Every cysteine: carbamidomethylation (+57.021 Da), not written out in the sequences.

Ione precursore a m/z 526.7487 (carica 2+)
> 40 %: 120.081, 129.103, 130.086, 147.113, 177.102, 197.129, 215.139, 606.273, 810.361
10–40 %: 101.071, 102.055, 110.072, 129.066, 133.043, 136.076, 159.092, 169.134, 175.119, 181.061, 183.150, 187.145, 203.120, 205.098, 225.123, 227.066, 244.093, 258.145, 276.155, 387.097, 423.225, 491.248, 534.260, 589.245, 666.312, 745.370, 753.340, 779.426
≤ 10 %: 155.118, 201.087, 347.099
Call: EIGFDNTEK (confidence 99%)
Mods: none | Chemical formula: C45H69N11O18 | Error: +0.6 ppm | Share of listed intensity explained: 62% | Bond coverage: 6 of 8 | Stretches of unproven order: E1-I2, N6-T7
Fragment annotation: 102.06 = a1, 120.08 = immonium F, 129.10 = y1-H2O, 130.09 = y1-NH3, 147.11 = y1, 177.10 = internal-GF-CO, 205.10 = internal-GF, 215.14 = a2, 225.12 = b2-H2O, 258.15 = y2-H2O, 276.16 = y2, 491.25 = y4, 589.25 = y5-NH3, 606.27 = y5, 753.34 = y6, 810.36 = y7

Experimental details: In terms of species, the sample is from Trypanosoma brucei. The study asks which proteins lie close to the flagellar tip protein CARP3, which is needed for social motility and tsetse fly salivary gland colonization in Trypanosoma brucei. Experimental condition: material: cells; time: bloodstream form. Protease used: trypsin. Acquisition instrument: Q Exactive. The peak lists were processed by MaxQuant, which moves fragments of known charge to their 1+ m/z.